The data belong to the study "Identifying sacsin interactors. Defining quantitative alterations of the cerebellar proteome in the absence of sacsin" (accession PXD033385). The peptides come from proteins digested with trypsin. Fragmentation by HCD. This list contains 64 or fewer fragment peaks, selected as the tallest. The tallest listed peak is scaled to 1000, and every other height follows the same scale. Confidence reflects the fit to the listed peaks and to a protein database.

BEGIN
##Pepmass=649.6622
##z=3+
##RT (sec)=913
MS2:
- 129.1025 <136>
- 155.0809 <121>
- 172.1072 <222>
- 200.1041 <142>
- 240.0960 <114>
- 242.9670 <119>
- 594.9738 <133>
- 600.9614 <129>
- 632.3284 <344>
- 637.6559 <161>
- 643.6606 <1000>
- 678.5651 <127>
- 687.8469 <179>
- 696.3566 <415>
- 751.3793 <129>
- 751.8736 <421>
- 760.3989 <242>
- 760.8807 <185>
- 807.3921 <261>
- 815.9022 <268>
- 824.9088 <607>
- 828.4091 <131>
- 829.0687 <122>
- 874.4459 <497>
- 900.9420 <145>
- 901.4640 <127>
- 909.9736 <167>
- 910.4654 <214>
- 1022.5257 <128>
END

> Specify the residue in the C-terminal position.
That is lysine (K).

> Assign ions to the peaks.
1022.5257 = y8 | 632.3284 = y10²⁺ | 696.3566 = y11²⁺ | 760.3989 = y12²⁺ | 824.9088 = y13²⁺ | 874.4459 = y14²⁺ | 909.9736 = y15²⁺ | 200.1041 = b2 | 900.9420 = b15²⁺ | 129.1025 = y1-H2O | 687.8469 = y11-NH3²⁺ | 751.3793 = y12-H2O²⁺ | 751.8736 = y12-NH3²⁺ | 815.9022 = y13-H2O²⁺ | 901.4640 = y15-NH3²⁺ | 828.4091 = b14-NH3²⁺ | 172.1072 = a2 | 643.6606 = precursor-H2O³⁺

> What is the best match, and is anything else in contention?
  QAVEQQIQSHRETHQK (firm, 99%)

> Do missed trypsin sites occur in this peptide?
1 in total, after R11.

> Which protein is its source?
Kinesin-1 heavy chain (KIF5B, P33176, Homo sapiens), residues 699 to 714; the same sequence is also encoded elsewhere (other genes: 1).

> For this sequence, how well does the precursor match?
-3.6 ppm, based on a calculated m/z of 649.6646.

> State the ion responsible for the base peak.
m/z 643.6606 is assigned as precursor-H2O³⁺, that is, the whole peptide after loss of water.